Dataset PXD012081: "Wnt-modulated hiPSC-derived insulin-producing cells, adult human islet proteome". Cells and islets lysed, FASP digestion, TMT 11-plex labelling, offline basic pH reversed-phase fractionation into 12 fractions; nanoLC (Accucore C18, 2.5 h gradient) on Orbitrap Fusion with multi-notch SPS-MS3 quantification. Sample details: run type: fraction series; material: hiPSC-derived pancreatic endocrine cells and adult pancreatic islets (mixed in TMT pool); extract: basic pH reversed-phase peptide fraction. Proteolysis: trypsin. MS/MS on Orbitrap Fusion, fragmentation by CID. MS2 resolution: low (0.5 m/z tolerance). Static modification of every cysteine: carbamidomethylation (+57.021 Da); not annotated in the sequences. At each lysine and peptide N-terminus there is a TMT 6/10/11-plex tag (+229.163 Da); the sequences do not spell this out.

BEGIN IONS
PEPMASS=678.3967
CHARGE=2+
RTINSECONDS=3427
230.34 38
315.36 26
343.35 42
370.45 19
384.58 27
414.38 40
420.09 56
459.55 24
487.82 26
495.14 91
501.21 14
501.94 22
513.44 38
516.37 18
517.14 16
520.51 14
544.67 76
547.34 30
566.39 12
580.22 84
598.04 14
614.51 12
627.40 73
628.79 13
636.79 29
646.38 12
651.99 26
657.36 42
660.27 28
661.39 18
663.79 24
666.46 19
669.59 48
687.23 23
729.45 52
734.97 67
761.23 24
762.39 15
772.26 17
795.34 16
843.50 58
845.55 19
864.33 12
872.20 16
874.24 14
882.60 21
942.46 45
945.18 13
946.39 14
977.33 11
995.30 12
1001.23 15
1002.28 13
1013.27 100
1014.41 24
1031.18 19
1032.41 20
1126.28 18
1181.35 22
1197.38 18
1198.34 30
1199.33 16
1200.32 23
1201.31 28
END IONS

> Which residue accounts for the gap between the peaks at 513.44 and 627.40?
gap=113.96; residue=asparagine (N); residue mass=114.04

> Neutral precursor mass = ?
1354.779 Da, which is the difference m/z − 1.00728 multiplied by 2.

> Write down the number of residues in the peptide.
11 residues in total.

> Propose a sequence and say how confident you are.
IAVNPASLGER
Estimated confidence: 0.99

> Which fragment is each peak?
627.40: b4; 843.50: y8; 729.45: y7; 669.59: precursor-H2O²⁺; 942.46: y9; 343.35: b1; 414.38: b2; 513.44: b3; 315.36: a1; 882.60: b7

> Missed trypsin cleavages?
None.